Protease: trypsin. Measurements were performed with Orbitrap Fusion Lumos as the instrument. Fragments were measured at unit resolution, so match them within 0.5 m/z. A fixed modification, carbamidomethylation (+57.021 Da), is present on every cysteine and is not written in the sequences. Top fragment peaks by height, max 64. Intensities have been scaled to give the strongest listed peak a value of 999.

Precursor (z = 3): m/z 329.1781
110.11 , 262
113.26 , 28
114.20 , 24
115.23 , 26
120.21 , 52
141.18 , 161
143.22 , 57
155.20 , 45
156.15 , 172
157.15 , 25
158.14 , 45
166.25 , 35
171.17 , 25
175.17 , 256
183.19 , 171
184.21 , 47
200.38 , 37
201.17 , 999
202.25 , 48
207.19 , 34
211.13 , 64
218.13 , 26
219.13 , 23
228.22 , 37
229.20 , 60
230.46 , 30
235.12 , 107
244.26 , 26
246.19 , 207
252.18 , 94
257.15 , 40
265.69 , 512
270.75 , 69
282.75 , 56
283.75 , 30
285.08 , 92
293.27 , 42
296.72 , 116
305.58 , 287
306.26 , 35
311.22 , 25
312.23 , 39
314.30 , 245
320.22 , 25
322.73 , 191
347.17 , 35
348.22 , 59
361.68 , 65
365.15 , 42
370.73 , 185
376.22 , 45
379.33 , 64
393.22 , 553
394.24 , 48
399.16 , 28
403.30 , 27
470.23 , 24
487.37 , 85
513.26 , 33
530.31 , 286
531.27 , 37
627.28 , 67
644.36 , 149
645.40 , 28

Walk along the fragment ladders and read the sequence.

Taking the precursor at m/z 329.1781 with its charge of 3+, we get a neutral mass of 984.512 Da.

y series, read from the C-terminus, starting from water plus a proton (19.018):
y1 175.17: +156.15 = R
y2 246.19: +71.02 = A
y3 393.22: +147.03 = F
y4 530.31: +137.09 = H
y5 644.36: +114.05 = N
From the final y ion to the full peptide (MH+): 341.16 = a stretch that the mass alone does not identify

Result: <341.16>NHFAR, incomplete where a mass is shown.

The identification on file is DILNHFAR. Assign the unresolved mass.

DIL weighs 341.195, for the gap of 341.16.
Peptide mass: 984.514 Da (calculated).

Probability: 0.99
Annotated peaks:
175.17,y1
246.19,y2
393.22,y3
530.31,y4
265.69,y4^2
644.36,y5
322.73,y5^2
370.73,b6^2
158.14,y1-17
228.22,y2-18
211.13,b2-18
201.17,a2
314.30,a3 or y5-17^2
110.11,H immonium
394.24,y3 13C
531.27,y4 13C
645.40,y5 13C